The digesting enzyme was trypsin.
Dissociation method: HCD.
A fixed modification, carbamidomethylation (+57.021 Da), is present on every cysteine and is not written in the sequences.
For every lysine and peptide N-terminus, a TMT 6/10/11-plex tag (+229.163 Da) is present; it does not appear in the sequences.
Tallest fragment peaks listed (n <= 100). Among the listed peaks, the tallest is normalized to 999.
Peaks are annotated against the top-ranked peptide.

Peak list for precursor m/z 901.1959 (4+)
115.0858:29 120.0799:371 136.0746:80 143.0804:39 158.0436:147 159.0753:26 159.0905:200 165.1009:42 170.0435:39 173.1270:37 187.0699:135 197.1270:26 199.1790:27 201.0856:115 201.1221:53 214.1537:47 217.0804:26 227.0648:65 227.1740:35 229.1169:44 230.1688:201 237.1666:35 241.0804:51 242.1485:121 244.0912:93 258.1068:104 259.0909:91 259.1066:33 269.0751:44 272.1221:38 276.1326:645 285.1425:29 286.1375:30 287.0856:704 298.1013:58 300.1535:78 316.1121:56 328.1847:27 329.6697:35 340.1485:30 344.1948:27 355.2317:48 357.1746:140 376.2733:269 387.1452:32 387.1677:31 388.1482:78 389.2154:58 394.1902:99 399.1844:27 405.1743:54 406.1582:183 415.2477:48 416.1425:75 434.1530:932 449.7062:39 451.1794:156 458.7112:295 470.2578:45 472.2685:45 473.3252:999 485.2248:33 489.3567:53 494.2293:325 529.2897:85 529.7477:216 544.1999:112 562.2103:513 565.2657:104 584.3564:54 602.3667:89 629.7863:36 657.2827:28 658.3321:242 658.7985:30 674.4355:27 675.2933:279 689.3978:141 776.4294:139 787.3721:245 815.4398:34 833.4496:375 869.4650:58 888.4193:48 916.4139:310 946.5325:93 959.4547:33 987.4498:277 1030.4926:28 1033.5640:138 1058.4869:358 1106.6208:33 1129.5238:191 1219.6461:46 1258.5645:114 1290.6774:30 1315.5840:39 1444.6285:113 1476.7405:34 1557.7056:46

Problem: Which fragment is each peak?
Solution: immonium W (159.0905); intact tag (230.1688); y2²⁺ (237.1666); int. GGE (244.0912); int. AEG (258.1068); int. EAA (272.1221); int. VGE (286.1375); int. GEE-H2O (298.1013); int. GEL (300.1535); int. GEE (316.1121); int. DIV (328.1847); int. LLQ (355.2317); int. LQD (357.1746); y1 (376.2733); int. AEGE (387.1452); b2 (415.2477); int. LLQD (470.2578); b3 (472.2685); y2 (473.3252); b4 (529.2897); y3-H2O (584.3564); y3 (602.3667); b5 (658.3321); y4 (689.3978); y5 (776.4294); b6 (787.3721); y6-H2O (815.4398); y6 (833.4496); a7 (888.4193); b7 (916.4139); y7 (946.5325); a8 (959.4547); b8 (987.4498); a9 (1030.4926); y8 (1033.5640); b9 (1058.4869); b10 (1129.5238); y9 (1219.6461); b11 (1258.5645); y10 (1290.6774); b12 (1315.5840); b13 (1444.6285); y12 (1476.7405); b14 (1557.7056)

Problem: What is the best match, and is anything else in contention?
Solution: GQGGEEEAAAEGELLQDIVGEAWSLGSSEPK 99%

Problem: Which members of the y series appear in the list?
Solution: y1, y2, y3, y4, y5, y6, y7, y8, y9, y10 and y12.

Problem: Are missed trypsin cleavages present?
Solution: No missed cleavages.

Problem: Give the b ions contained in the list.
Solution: b2, b3, b4, b5, b6, b7, b8, b9, b10, b11, b12, b13 and b14.